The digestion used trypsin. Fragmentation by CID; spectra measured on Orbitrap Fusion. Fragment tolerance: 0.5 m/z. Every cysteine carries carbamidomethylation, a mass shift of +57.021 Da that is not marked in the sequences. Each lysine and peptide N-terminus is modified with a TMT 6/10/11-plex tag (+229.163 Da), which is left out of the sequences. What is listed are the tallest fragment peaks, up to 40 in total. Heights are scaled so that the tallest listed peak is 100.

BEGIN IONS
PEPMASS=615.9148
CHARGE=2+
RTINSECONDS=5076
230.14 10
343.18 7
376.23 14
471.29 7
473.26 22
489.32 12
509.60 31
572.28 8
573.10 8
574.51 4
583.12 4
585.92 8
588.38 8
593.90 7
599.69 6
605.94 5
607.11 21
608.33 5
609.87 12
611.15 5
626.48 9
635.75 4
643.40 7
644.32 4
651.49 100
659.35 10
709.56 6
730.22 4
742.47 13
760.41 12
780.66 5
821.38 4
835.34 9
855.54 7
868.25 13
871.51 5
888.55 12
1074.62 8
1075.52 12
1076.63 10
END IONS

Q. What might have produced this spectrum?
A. LQTAVLK
How sure: 99%

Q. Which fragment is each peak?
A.
376.23 y1
489.32 y2
588.38 y3
659.35 y4
760.41 y5
888.55 y6
343.18 b1
572.28 b3
643.40 b4
742.47 b5
855.54 b6
871.51 y6-NH3
607.11 p-H2O^2+